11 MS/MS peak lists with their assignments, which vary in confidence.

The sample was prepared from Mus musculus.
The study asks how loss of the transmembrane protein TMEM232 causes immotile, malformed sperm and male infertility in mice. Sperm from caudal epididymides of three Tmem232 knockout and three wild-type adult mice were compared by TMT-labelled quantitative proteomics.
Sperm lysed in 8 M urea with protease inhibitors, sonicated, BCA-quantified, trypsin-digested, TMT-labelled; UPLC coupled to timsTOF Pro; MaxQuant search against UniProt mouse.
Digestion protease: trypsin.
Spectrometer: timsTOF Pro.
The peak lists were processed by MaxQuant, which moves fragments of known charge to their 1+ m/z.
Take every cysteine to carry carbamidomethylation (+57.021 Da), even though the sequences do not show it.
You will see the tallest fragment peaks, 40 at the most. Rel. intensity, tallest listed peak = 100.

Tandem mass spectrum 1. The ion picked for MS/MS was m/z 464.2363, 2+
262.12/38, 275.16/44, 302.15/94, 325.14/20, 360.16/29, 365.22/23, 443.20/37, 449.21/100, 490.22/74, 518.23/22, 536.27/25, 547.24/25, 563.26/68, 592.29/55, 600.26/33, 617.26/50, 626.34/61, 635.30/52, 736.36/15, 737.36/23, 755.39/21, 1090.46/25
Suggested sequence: [+26.0157]-FQFNAFK
Match confidence: 0.75
Other candidates: none
Peak assignments:
* 365.22 = y3
* 626.34 = y5
* 302.15 = b2
* 449.21 = b3
* 563.26 = b4
* 737.36 = y6-NH3
* 617.26 = b5-NH3

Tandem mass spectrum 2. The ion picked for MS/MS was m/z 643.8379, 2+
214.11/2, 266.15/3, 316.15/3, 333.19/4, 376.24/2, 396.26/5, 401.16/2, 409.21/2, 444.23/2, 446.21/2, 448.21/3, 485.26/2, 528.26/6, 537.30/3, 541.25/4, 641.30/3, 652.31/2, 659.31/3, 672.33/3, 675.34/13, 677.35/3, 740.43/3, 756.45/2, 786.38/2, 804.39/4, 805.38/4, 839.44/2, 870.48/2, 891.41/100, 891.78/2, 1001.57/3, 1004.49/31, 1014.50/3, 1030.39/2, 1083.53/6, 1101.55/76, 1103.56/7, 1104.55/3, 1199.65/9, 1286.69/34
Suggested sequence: GKPISENLDSAR
Match confidence: 0.99
Other candidates: none
Modifications: none | Bond coverage: 7 of 11 | From protein: Sperm acrosome membrane-associated protein 1 (Spaca1, Q9DA48) | Location: 134-145 | Order not fixed by the main ion series: G1-K2, N7-L8, S10-R12
Peak assignments:
* 333.19 = y3
* 448.21 = y4
* 675.34 = y6
* 804.39 = y7
* 891.41 = y8
* 446.21 = y8++
* 1004.49 = y9
* 1101.55 = y10
* 396.26 = b4
* 786.38 = y7-H2O
* 1083.53 = y10-H2O
* 266.15 = b3-NH3

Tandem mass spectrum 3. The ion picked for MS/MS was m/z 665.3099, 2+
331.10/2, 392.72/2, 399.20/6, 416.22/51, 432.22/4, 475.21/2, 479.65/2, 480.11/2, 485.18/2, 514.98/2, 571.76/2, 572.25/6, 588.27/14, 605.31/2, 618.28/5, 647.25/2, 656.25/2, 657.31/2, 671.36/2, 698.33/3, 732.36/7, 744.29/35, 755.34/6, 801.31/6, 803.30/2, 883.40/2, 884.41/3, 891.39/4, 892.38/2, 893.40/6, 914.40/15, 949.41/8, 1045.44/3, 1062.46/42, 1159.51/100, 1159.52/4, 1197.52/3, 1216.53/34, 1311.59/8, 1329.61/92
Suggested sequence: none found

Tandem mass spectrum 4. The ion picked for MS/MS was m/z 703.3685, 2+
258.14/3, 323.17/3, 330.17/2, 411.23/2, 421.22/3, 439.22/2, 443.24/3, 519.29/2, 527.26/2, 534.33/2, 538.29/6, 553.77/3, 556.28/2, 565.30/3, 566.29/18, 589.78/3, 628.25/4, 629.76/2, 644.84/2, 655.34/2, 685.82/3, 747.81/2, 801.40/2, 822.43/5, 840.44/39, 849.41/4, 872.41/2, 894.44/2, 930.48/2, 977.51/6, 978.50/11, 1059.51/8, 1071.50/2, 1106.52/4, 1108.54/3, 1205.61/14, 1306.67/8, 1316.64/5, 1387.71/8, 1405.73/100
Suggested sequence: VTVEHPDKLEE[-18.0106]K
Match confidence: 0.15
Other candidates: VTVEHPD[-18.0106]KLEEK 0.10; VTVEHPDKLE[-18.0106]EK 0.10
Peak assignments (best match):
* 258.14 = y2
* 840.44 = y7
* 977.51 = y8
* 553.77 = y9++
* 1205.61 = y10
* 1306.67 = y11
* 566.29 = b5
* 822.43 = y7-H2O
* 644.84 = y11-H2O++
* 411.23 = b4-H2O
* 323.17 = b6-H2O++
* 538.29 = a5
* 1405.73 = precursor
* 330.17 = internal TVE

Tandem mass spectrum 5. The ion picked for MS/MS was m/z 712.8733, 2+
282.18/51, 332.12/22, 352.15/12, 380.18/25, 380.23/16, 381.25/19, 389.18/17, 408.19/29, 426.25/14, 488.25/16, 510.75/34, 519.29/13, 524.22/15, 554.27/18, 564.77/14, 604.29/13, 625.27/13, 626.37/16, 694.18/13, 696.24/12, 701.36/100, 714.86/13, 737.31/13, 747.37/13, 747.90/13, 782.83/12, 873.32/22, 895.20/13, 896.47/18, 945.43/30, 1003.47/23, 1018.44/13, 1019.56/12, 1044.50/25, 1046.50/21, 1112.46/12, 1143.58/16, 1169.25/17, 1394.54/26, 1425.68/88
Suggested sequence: PLAVVEDPYFFK
Match confidence: 0.75
Other candidates: none
Peak assignments:
* 701.36 = y5
* 945.43 = y7
* 1044.50 = y8
* 1143.58 = y9
* 282.18 = b3
* 381.25 = b4
* 408.19 = internal PYF

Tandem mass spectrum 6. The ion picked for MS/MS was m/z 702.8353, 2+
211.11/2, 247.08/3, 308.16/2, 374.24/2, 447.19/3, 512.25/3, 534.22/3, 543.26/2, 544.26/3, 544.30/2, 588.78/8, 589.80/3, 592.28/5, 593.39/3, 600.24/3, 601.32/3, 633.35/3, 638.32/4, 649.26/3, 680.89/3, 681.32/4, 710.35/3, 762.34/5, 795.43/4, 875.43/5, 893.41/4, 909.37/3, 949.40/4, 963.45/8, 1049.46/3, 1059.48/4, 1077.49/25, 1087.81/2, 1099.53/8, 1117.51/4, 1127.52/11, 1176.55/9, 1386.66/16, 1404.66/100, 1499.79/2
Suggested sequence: EVVSDLIDSFMK + a sodium ion in place of a proton (+21.982 Da) (site open)
Match confidence: 0.90
Other candidates: none
From protein: A-kinase anchor protein 3 (Akap3, O88987) | Location: 330-341
Peak assignments:
* 512.25 = y4
* 649.26 = y5
* 762.34 = y6
* 875.43 = y7
* 1077.49 = y9
* 1176.55 = y10
* 588.78 = y10++
* 638.32 = y11++
* 893.41 = b8
* 1127.52 = b10
* 1059.48 = y9-H2O
* 211.11 = b2-H2O
* 1099.53 = a10
* 1404.66 = precursor

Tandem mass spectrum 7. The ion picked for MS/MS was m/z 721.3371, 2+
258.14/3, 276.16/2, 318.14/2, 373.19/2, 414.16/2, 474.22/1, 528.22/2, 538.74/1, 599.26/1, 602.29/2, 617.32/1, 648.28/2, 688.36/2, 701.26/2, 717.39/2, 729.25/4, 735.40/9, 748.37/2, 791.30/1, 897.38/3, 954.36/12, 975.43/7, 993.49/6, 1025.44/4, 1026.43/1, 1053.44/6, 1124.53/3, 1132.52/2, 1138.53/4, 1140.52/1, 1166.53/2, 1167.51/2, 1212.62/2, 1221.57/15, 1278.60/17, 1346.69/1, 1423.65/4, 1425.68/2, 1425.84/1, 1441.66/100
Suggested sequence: YGPMEEPQVIEK and a sodium ion in place of a proton (+21.982 Da), position not fixed by the fragments
Match confidence: 0.90
Other candidates: none
From protein: Phospholipid hydroperoxide glutathione peroxidase GPX4 (Gpx4, O70325) | Location: 180-191
Peak assignments:
* 276.16 = y2
* 993.49 = y8
* 1124.53 = y9
* 1221.57 = y10
* 1278.60 = y11
* 318.14 = b3
* 729.25 = b6
* 954.36 = b8
* 1053.44 = b9
* 1166.53 = b10
* 602.29 = y10-H2O++
* 701.26 = a6
* 1025.44 = a9
* 1138.53 = a10
* 1441.66 = precursor

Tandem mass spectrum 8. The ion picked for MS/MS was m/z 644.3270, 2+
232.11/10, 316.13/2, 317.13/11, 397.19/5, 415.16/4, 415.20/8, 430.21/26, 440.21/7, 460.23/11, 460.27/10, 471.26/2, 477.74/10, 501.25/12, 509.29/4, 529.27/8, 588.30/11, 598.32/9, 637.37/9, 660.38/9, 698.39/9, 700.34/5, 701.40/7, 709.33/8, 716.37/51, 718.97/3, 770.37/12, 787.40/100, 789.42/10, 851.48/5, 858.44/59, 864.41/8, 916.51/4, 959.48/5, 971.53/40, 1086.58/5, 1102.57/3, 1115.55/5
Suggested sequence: GVCIANEAINAR
Match confidence: 0.70
Other candidates: none
Peak assignments:
* 787.40 = y7
* 858.44 = y8
* 971.53 = y9
* 317.13 = b3
* 430.21 = b4
* 501.25 = b5
* 770.37 = y7-NH3

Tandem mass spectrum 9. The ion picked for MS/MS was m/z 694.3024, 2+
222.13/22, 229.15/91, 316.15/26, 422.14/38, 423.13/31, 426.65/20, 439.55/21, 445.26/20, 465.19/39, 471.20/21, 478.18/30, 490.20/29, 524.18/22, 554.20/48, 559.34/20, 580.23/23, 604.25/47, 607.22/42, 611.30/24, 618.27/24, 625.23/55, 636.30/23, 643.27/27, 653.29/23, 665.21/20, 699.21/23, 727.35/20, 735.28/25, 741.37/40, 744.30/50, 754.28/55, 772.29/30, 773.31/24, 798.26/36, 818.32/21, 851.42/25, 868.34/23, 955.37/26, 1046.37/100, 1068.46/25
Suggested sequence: TFTDCFNCLPI
Match confidence: 0.99
Other candidates: none
Modifications: only the fixed ones | Bond coverage: 5 of 10 | Order not fixed by the main ion series: T1-D4, N7-C8, P10-I11
Peak assignments:
* 229.15 = y2
* 465.19 = b4
* 625.23 = b5
* 772.29 = b6
* 1046.37 = b8
* 607.22 = b5-H2O
* 754.28 = b6-H2O
* 868.34 = b7-H2O
* 744.30 = a6
* 422.14 = internal CFN
* 524.18 = internal FTDC

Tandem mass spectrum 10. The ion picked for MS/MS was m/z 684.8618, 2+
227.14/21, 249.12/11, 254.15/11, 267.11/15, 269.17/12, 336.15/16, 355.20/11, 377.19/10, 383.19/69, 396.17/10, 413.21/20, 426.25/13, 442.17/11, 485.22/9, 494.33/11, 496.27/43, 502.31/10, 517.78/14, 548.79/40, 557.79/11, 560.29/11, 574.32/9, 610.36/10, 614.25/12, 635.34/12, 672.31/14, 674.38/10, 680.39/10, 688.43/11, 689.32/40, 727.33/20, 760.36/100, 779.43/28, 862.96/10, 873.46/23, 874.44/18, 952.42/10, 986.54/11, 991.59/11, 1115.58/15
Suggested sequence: [+26.0157]-DLQILAEFHEK
Match confidence: 0.85
Other candidates: none
Modifications: an acetaldehyde adduct on the N-terminus | Bond coverage: 7 of 10 | Order not fixed by the main ion series: D1-L2, H9-K11
Peak assignments:
* 413.21 = y3
* 560.29 = y4
* 689.32 = y5
* 760.36 = y6
* 873.46 = y7
* 986.54 = y8
* 557.79 = y9++
* 383.19 = b3
* 680.39 = b6
* 672.31 = y5-NH3
* 336.15 = y5-H2O++
* 548.79 = y9-H2O++
* 227.14 = a2
* 355.20 = a3
* 267.11 = internal HE

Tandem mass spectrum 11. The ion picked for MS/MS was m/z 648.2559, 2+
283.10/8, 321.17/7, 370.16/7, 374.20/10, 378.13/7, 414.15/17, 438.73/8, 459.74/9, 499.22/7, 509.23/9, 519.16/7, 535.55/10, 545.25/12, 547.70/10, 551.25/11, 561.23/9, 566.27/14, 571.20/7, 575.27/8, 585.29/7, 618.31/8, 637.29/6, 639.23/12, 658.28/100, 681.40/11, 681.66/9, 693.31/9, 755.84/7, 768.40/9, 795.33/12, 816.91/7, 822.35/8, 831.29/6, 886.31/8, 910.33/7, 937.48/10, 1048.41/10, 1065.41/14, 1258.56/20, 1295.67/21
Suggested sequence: TEEDYPFHEE
Match confidence: 0.70
Other candidates: none
Peak assignments:
* 561.23 = y4
* 658.28 = y5
* 1065.41 = y8